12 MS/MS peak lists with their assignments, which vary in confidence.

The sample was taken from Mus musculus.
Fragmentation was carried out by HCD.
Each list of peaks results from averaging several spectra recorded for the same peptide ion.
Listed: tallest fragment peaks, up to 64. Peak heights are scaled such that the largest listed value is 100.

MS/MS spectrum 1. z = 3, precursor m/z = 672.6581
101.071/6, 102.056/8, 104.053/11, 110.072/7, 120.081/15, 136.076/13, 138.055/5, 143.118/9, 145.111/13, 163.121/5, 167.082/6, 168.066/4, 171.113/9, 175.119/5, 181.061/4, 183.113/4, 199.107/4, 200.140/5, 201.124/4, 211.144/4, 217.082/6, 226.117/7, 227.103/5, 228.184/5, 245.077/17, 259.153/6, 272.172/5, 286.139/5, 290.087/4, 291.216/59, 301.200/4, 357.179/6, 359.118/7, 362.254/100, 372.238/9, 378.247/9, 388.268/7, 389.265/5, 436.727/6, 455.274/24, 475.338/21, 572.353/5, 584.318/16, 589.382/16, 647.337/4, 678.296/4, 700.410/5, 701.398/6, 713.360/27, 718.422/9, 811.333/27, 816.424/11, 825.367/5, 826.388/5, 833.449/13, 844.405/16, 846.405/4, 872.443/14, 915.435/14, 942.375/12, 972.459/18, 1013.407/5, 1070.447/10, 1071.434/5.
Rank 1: [iTRAQ4plex]-NLT[Phospho]EEMAGLDENIAK[iTRAQ4plex] (prob. 0.99)
Cleavages seen: 12 of 14; Residues whose order the peaks leave open: T3-E5
Peaks accounted for: 102.056 (immonium E); 104.053 (immonium M); 143.118 (internal GL-28); 145.111 (cleaved tag); 171.113 (internal GL); 217.082 (internal DE-28); 245.077 (internal DE); 259.153 (b1); 286.139 (internal GLD); 291.216 (y1); 357.179 (internal ENI); 359.118 (internal DEN); 362.254 (y2); 372.238 (b2); 455.274 (b3-98); 475.338 (y3); 572.353 (y4-17); 584.318 (b4-98); 589.382 (y4); 700.410 (y5-18); 701.398 (y5-17); 713.360 (b5-98); 718.422 (y5); 811.333 (b5); 816.424 (y6-17); 833.449 (y6); 844.405 (b6-98); 915.435 (b7-98); 942.375 (b6); 972.459 (b8-98); 1013.407 (b7); 1070.447 (b8); 1071.434 (b8 13C)

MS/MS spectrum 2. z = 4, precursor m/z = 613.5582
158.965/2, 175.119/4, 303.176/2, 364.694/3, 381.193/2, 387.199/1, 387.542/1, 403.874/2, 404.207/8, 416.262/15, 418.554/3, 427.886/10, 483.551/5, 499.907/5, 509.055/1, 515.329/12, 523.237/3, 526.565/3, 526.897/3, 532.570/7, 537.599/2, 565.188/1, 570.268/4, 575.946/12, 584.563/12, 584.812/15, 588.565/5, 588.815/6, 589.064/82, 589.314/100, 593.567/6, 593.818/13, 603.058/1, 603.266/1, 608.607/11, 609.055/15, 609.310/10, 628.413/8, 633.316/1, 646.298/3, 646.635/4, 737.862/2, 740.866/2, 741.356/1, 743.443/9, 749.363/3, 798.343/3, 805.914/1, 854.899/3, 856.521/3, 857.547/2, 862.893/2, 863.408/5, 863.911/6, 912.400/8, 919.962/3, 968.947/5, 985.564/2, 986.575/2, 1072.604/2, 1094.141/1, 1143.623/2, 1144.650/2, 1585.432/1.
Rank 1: [iTRAQ4plex]-GSRPADERQS[Phospho]ASELDLVLQR (prob. 0.75); else [iTRAQ4plex]-GS[Phospho]RPADERQSASELDLVLQR (prob. 0.20)
Peaks accounted for (best match): 175.119 (y1); 303.176 (y2); 364.694 (b6^2); 381.193 (b9^3); 416.262 (y3); 515.329 (y4); 532.570 (b13^3); 570.268 (b14^3); 589.064 (precursor-98^4); 589.314 (precursor-98^4 13C); 608.607 (b15^3); 609.055 (precursor-18^4); 609.310 (precursor-17^4); 628.413 (y5); 646.298 (b16^3); 646.635 (b16^3 13C); 743.443 (y6); 749.363 (b13-98^2); 798.343 (b13^2); 805.914 (b14-98^2); 854.899 (b14^2); 856.521 (y7); 863.408 (b15-98^2); 863.911 (b15-98^2 13C); 912.400 (b15^2); 968.947 (b16^2); 985.564 (y8); 986.575 (y8 13C); 1072.604 (y9); 1143.623 (y10)

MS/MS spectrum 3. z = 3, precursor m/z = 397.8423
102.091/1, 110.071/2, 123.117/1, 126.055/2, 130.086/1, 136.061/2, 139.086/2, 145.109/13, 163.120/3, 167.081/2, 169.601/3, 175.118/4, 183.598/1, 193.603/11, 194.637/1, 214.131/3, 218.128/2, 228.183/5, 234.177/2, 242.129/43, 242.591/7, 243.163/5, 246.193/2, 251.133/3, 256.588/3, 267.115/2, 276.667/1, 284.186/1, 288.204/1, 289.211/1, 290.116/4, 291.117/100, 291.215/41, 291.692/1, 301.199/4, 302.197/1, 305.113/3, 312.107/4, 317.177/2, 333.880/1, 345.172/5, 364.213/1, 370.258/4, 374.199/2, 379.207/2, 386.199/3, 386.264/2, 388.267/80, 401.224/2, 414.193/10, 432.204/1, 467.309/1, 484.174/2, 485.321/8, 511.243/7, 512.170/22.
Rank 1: [iTRAQ4plex]-S[Phospho]MS[Phospho]PPPK[iTRAQ4plex] (prob. 0.99)
Cleavages seen: 5 of 6; Residues whose order the peaks leave open: M2-S3
Peaks accounted for: 145.109 (cleaved tag); 194.637 (y2^2); 243.163 (y3^2); 291.215 (y1); 291.692 (y4^2); 312.107 (b1); 345.172 (b2-98); 370.258 (y2-18); 388.267 (y2); 467.309 (y3-18); 485.321 (y3); 512.170 (b3-98)

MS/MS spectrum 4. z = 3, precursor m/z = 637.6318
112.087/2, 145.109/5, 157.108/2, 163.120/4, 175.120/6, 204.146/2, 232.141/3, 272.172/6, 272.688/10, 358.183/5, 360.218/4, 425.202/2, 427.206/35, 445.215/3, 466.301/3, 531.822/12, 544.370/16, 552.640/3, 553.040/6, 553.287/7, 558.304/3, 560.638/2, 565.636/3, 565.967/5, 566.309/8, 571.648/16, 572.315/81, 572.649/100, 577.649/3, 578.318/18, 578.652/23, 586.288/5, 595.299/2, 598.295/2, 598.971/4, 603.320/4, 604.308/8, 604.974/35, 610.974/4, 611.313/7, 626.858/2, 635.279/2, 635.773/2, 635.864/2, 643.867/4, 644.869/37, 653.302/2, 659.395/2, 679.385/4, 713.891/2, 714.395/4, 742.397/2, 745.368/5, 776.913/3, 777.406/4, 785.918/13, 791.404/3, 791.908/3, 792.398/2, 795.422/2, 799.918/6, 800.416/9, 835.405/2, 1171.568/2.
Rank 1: [iTRAQ4plex]-SGS[Phospho]S[Phospho]PEMK[iTRAQ4plex]DK[iTRAQ4plex]PR (prob. 0.90); else [iTRAQ4plex]-S[Phospho]GSS[Phospho]PEMK[iTRAQ4plex]DK[iTRAQ4plex]PR (prob. 0.05)
Cleavages seen: 8 of 11; Residues whose order the peaks leave open: G2-S4, P5-E6
Peaks accounted for (best match): 112.087 (immonium R-17); 145.109 (cleaved tag); 157.108 (y1-18); 175.120 (y1); 204.146 (a1); 232.141 (b1); 272.172 (y2); 272.688 (y3^2); 358.183 (b3-98); 466.301 (y5^2); 531.822 (y6^2); 544.370 (y3); 604.974 (precursor-98^3); 635.279 (b9-98^2); 635.773 (b9-98^2 13C); 635.864 (y8-18^2); 644.869 (y8^2); 659.395 (y4); 679.385 (y9-98^2); 745.368 (internal PEMK[iTRAQ4plex]D)

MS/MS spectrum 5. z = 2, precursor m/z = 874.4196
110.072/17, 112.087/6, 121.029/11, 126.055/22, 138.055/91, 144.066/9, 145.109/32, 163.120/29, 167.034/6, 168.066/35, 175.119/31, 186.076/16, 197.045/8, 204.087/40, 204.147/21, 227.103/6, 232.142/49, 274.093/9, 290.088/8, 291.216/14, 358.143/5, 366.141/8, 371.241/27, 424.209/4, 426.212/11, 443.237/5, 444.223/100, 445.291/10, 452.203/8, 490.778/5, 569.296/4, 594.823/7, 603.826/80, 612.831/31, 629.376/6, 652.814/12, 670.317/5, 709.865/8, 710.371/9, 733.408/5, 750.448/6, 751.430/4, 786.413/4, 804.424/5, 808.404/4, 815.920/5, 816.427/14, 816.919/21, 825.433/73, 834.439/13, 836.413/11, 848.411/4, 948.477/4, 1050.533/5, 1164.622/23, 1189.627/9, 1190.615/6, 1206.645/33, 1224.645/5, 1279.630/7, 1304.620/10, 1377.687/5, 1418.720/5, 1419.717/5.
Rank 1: [iTRAQ4plex]-SPDPEMVPRGS[Phospho]PVR (prob. 0.90)
Cleavages seen: 6 of 13; Residues whose order the peaks leave open: P2-D3, P4-E5, M6-V7, P8-S11, P12-V13
Peaks accounted for: 112.087 (immonium R-17); 145.109 (cleaved tag); 175.119 (y1); 204.147 (a1); 227.103 (internal PE); 232.142 (b1); 358.143 (internal PEM); 371.241 (y3); 426.212 (b3-18); 444.223 (b3); 490.778 (y9-98^2); 603.826 (y11-98^2); 652.814 (y11^2); 670.317 (b5); 709.865 (y13-98^2); 710.371 (internal PEMVPR); 825.433 (precursor-98^2); 848.411 (y7); 1206.645 (y11-98); 1279.630 (b11-98); 1304.620 (y11); 1418.720 (y13-98); 1419.717 (y13-98 13C)

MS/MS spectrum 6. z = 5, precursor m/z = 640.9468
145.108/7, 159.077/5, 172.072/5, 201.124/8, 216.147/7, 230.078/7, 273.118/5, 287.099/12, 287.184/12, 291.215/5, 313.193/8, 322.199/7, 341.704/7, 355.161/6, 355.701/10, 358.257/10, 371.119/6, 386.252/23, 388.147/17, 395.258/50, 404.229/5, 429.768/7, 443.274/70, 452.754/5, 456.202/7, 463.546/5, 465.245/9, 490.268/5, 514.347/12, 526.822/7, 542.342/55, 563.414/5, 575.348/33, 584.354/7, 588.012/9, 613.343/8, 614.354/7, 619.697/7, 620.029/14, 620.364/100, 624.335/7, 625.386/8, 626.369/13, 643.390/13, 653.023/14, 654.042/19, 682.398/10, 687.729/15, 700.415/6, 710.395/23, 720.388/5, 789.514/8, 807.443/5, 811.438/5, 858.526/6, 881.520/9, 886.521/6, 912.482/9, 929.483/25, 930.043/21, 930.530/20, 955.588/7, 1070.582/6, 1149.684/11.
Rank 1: [iTRAQ4plex]-AAVGVTGNDITTPPNK[iTRAQ4plex]EPPPS[Phospho]PEK[iTRAQ4plex]K[iTRAQ4plex] (prob. 0.99)
Cleavages seen: 14 of 24; Residues whose order the peaks leave open: N8-D9, P13-E17, P18-S21, P22-E23
Peaks accounted for: 145.108 (cleaved tag); 159.077 (internal TG); 172.072 (internal GN); 201.124 (internal VT); 216.147 (b1); 230.078 (internal ND); 273.118 (internal TGN); 287.099 (internal GND); 287.184 (b2); 291.215 (y1); 358.257 (a3); 386.252 (b3); 388.147 (internal TGND); 395.258 (y4^2); 429.768 (y5-98^2); 443.274 (b4); 514.347 (a5); 526.822 (y7-98^2); 542.342 (b5); 563.414 (y2); 575.348 (y8-98^2); 613.343 (internal PNK[iTRAQ4plex]E); 614.354 (internal PNK[iTRAQ4plex]E 13C); 624.335 (y8^2); 625.386 (b6-18); 643.390 (b6); 653.023 (y13^3); 682.398 (b7-18); 700.415 (b7); 710.395 (internal PPNK[iTRAQ4plex]E); 720.388 (y15^3); 789.514 (y4); 807.443 (internal PPNK[iTRAQ4plex]EP); 858.526 (y5-98); 881.520 (y12-98^2); 929.483 (b9); 930.043 (y13-98^2); 930.530 (y13-98^2 13C); 955.588 (y6-98); 1149.684 (y8-98)

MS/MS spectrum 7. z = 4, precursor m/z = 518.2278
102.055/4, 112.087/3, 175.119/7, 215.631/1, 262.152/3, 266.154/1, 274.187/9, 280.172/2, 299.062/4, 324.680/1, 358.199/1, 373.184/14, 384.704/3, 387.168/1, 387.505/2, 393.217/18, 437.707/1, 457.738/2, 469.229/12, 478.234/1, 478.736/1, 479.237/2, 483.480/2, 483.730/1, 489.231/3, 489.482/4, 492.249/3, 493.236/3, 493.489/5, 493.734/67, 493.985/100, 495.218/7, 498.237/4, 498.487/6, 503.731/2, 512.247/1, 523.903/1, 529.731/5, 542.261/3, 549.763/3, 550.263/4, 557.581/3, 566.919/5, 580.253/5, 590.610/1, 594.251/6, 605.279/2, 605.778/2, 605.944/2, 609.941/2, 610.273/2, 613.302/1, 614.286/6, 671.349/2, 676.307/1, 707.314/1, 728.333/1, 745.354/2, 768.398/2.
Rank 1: [iTRAQ4plex]-EREADEDS[Phospho]EPEREVR (prob. 0.99)
Cleavages seen: 9 of 14; Residues whose order the peaks leave open: E1-R2, E3-D5, P10-E11, R12-E13
Peaks accounted for: 102.055 (immonium E); 112.087 (immonium R-17); 175.119 (y1); 215.631 (b2^2); 274.187 (y2); 280.172 (y4^2); 373.184 (b5^2); 384.704 (y6-17^2); 393.217 (y6^2); 437.707 (b6^2); 457.738 (y7^2); 492.249 (y8-98^2); 493.734 (precursor-98^4); 493.985 (precursor-98^4 13C); 495.218 (b7^2); 512.247 (internal EPER); 529.731 (b8-98^2); 549.763 (y9-98^2); 550.263 (y9-98^2 13C); 594.251 (b9-98^2); 613.302 (b4-17); 614.286 (y10-98^2); 671.349 (y5-17); 728.333 (b5-17); 745.354 (b5); 768.398 (y6-17)

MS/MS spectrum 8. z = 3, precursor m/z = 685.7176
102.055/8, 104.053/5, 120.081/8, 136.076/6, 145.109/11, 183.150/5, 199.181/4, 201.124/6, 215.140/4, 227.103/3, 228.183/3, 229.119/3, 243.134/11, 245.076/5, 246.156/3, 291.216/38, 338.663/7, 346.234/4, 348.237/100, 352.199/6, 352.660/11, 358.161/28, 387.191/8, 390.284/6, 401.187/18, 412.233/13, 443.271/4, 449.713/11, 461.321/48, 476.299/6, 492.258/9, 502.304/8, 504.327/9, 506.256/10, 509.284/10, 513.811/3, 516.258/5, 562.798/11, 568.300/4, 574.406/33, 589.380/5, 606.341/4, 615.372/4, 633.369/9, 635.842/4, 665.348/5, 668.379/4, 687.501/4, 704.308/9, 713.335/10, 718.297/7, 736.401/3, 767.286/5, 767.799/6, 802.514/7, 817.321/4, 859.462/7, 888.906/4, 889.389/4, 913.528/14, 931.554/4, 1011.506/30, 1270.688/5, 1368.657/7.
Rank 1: [iTRAQ4plex]-TPS[Phospho]PPPPILEDIILGK[iTRAQ4plex] (prob. 0.95)
Cleavages seen: 10 of 15; Residues whose order the peaks leave open: P2-P5, P6-I8
Peaks accounted for: 102.055 (immonium E); 145.109 (cleaved tag); 201.124 (internal DI-28); 215.140 (internal LE-28); 229.119 (internal DI); 243.134 (internal LE); 245.076 (internal ED); 246.156 (b1); 291.216 (y1); 348.237 (y2); 358.161 (internal LED); 412.233 (b3-98); 461.321 (y3); 502.304 (internal PPPPI); 509.284 (b4-98); 513.811 (y8-18^2); 568.300 (internal PILED); 574.406 (y4); 606.341 (b5-98); 665.348 (internal PPILED); 687.501 (y5); 704.308 (b5); 802.514 (y6); 913.528 (b8-98); 931.554 (y7); 1011.506 (b8); 1270.688 (b11-98); 1368.657 (b11)

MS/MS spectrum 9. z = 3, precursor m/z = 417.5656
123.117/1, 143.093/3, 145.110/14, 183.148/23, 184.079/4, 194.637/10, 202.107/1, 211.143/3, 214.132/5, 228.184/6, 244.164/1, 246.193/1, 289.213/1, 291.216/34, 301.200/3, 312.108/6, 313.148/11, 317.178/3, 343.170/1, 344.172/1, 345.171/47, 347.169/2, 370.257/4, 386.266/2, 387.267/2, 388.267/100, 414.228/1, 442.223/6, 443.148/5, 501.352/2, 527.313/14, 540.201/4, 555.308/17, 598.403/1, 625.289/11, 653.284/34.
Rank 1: [iTRAQ4plex]-S[Phospho]MPIPIPK[iTRAQ4plex] (prob. 0.99)
Cleavages seen: 7 of 7; Residues whose order the peaks leave open: none
Peaks accounted for: 145.110 (cleaved tag); 183.148 (internal PI-28); 194.637 (y2^2); 211.143 (internal PI); 291.216 (y1); 312.108 (b1); 345.171 (b2-98); 370.257 (y2-18); 388.267 (y2); 442.223 (b3-98); 443.148 (b2); 501.352 (y3); 540.201 (b3); 555.308 (b4-98); 598.403 (y4); 625.289 (a4); 653.284 (b4)

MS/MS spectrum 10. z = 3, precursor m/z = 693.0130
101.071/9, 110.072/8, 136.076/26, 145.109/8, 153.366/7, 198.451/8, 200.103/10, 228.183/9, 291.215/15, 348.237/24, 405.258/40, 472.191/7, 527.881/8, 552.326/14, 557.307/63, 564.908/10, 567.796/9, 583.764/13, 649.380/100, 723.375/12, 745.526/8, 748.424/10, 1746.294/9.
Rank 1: [iTRAQ4plex]-TES[Phospho]LPSAQQYVPFGGK[iTRAQ4plex] (prob. 0.60); else [iTRAQ4plex]-T[Phospho]ESLPSAQQYVPFGGK[iTRAQ4plex] (prob. 0.15); else [iTRAQ4plex]-TESLPS[Phospho]AQQYVPFGGK[iTRAQ4plex] (prob. 0.10)
Peaks accounted for (best match): 101.071 (immonium Q); 136.076 (immonium Y); 145.109 (cleaved tag); 200.103 (internal AQ); 291.215 (y1); 348.237 (y2); 405.258 (y3); 552.326 (y4); 557.307 (b4-98); 649.380 (y5)

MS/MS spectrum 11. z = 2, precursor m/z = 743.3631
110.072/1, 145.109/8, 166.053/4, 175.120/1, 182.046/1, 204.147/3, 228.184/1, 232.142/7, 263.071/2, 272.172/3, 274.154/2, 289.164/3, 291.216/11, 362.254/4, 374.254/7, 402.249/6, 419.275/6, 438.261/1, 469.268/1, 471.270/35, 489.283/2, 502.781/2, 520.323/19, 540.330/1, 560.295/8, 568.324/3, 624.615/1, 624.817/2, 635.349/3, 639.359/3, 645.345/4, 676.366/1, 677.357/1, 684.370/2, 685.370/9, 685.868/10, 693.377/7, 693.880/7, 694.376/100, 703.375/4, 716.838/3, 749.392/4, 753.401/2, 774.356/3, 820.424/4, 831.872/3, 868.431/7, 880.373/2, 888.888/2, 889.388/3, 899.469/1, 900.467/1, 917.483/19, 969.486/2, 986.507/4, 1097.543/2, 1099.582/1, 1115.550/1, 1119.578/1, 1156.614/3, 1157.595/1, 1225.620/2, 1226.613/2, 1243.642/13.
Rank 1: [iTRAQ4plex]-SGLS[Phospho]PANDTGAK[iTRAQ4plex] (prob. 0.99)
Cleavages seen: 11 of 11; Residues whose order the peaks leave open: none
Peaks accounted for: 145.109 (cleaved tag); 204.147 (a1); 232.142 (b1); 289.164 (b2); 291.216 (y1); 362.254 (y2); 374.254 (a3); 402.249 (b3); 419.275 (y3); 471.270 (b4-98); 520.323 (y4); 568.324 (b5-98); 635.349 (y5); 639.359 (b6-98); 694.376 (precursor-98^2); 749.392 (y6); 753.401 (b7-98); 820.424 (y7); 868.431 (b8-98); 899.469 (y8-18); 900.467 (y8-18 13C); 917.483 (y8); 969.486 (b9-98); 986.507 (y9-98); 1097.543 (b11-98); 1099.582 (y10-98); 1156.614 (y11-98)

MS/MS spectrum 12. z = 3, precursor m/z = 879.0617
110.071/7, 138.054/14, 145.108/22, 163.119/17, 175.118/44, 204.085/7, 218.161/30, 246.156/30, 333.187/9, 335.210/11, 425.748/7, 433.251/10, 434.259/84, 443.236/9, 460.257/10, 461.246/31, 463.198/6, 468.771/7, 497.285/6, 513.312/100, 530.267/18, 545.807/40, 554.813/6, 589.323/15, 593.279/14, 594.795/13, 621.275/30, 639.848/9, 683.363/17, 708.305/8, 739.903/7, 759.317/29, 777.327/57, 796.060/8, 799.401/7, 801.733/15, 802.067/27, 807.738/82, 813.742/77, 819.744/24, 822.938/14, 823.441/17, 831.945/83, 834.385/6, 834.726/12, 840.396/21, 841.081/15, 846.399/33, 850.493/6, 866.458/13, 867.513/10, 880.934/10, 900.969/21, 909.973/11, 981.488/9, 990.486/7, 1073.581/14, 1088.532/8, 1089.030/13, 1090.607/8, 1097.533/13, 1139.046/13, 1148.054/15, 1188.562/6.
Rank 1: [iTRAQ4plex]-TSQC[Carbamidomethyl]SS[Phospho]PSLSTSPGS[Phospho]PTRPQIR (prob. 0.98)
Cleavages seen: 11 of 21; Residues whose order the peaks leave open: P7-S12, P13-S15, P16-T17, P19-I21
Peaks accounted for: 145.108 (cleaved tag); 175.118 (y1); 218.161 (a1); 246.156 (b1); 333.187 (b2); 335.210 (y5^2); 425.748 (y7-17^2); 433.251 (a3); 434.259 (y7^2); 443.236 (b3-18); 461.246 (b3); 468.771 (y8-98^2); 497.285 (y9-98^2); 513.312 (y4); 545.807 (y10-98^2); 589.323 (y11-98^2); 593.279 (a4); 594.795 (y10^2); 621.275 (b4); 639.848 (y12-98^2); 683.363 (y13-98^2); 708.305 (b5); 739.903 (y14-98^2); 777.327 (b6-98); 831.945 (y16-98^2); 846.399 (precursor-98^3); 850.493 (y7-17); 867.513 (y7); 880.934 (y16^2); 1090.607 (y10-98)